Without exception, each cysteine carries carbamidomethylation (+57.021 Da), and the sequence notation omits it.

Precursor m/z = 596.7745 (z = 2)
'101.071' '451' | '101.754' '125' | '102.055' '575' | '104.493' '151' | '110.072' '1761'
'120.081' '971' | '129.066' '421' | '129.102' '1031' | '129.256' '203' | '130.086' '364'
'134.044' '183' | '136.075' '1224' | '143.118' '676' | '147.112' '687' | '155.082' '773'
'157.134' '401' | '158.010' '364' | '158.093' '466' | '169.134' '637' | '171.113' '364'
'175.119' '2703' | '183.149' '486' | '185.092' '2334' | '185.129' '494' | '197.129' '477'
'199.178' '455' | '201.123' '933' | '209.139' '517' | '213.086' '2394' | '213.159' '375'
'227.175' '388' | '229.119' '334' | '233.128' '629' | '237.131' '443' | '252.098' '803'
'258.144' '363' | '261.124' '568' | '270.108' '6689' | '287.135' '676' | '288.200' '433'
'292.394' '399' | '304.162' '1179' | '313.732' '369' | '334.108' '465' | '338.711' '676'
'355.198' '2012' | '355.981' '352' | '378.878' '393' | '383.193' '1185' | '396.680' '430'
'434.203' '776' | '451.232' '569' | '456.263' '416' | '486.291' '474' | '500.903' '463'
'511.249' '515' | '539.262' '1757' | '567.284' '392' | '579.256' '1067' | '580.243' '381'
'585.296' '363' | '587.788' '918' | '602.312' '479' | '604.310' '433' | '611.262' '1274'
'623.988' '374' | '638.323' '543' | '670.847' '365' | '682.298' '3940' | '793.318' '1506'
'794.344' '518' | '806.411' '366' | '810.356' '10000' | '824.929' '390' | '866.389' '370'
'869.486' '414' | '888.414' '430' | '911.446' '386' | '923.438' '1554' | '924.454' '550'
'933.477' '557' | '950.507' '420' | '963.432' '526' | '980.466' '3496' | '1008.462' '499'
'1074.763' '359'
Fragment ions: y1 at 175.119, y2 at 304.162, y3 at 451.232, y4 at 611.262, y5 at 682.298, y6 at 810.356, y7 at 923.438, y8 at 980.466, y9++ at 539.262, b2 at 213.086, b3 at 270.108, b4 at 383.193, b5 at 511.249, y1-NH3 at 158.093, y2-NH3 at 287.135, y3-NH3 at 434.203, y6-H2O++ at 396.680, y8-NH3 at 963.432, b3-H2O at 252.098, a2 at 185.092, a4 at 355.198, int GI-CO at 143.118, int PG at 155.082, int GI at 171.113, immonium Q at 101.071, immonium E at 102.055, immonium F at 120.081
Hits:
#1 DPGIQACFER	0.99
Calculated monoisotopic mass: 1191.5343 Da | Observed mass: 1191.534 Da

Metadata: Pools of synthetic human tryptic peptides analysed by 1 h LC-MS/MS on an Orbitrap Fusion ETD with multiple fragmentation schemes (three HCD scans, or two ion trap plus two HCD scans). Experimental condition: run type: standard. Fragmentation type: HCD. The sample consists of synthetic peptides.